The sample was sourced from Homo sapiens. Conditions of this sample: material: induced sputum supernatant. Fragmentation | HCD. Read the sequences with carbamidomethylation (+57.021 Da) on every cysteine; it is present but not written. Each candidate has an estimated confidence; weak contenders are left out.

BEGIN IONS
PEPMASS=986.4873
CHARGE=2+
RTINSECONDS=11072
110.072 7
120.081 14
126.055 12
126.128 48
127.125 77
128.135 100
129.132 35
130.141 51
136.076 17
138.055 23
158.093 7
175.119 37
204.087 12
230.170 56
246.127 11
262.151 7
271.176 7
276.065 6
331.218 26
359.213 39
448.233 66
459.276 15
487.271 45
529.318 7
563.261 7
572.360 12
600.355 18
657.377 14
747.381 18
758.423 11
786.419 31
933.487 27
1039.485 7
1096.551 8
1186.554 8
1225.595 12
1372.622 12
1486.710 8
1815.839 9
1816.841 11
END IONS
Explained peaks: 175.119 [y1], 448.233 [y3], 563.261 [y4], 747.381 [y6], 1039.485 [y8], 1186.554 [y9], 1372.622 [y11], 158.093 [y1-NH3], 271.176 [y2-NH3], 120.081 [Imm-F], 136.076 [Imm-Y]
Call: TKEQLGEFYEALDCLR, very likely
PTMs: only the fixed ones; Monoisotopic mass: 1970.9408 Da; Explained intensity: 21%; From protein: Alpha-1-acid glycoprotein 1 (ORM1, P02763); Measured neutral mass: 1970.960 Da; Order not fixed by the main ion series: T1-L5, G6-E7, Y9-E10, A11-L12, C14-L15